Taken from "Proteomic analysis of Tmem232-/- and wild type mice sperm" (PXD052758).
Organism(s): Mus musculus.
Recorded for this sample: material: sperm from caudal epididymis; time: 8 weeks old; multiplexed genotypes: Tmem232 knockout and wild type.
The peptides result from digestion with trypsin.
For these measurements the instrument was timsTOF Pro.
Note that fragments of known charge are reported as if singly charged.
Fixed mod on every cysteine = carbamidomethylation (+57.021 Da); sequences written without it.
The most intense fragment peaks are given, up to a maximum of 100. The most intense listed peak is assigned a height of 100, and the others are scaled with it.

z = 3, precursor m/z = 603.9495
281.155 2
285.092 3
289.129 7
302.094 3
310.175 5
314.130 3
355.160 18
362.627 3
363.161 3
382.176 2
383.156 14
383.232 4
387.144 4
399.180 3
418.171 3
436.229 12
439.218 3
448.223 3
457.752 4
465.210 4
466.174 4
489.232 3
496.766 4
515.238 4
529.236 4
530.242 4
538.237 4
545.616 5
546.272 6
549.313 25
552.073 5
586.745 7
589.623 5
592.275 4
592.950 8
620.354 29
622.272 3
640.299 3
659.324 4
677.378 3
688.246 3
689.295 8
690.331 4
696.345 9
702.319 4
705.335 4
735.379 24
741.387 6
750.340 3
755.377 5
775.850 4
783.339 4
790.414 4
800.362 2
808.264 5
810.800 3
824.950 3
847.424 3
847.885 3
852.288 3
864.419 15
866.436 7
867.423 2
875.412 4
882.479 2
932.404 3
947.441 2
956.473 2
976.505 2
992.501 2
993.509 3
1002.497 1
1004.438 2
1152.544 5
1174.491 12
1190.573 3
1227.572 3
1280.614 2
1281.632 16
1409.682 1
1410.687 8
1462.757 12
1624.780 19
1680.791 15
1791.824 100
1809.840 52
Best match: EGDVEKCKEDAIFNR (0.99)
Monoisotopic mass: 1808.8363 Da; Mass error: -5.3 ppm; Share of listed intensity explained: 40%; Backbone bonds with an ion: 10 of 14; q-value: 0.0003; Protein: Sulfotransferase 1E1 (Sult1e1, P49891); Residues: 64-78
Labelled peaks: y3 = 436.229; y4 = 549.313; y5 = 620.354; y6 = 735.379; y7 = 864.419; y8 = 992.501; y8^2 = 496.766; y9 = 1152.544; y11 = 1409.682; y11^2 = 705.335; y14 = 1680.791; b3 = 302.094; b9^2 = 538.237; y11-H2O^2 = 696.345; b4-H2O = 383.156; b6-H2O = 640.299; b8-NH3^2 = 465.210; b9-H2O^2 = 529.236; b10-H2O^2 = 586.745; b11-H2O^2 = 622.272; prec = 1809.840; int. EKC = 418.171; int. EKCK = 546.272; y8 iso1 = 993.509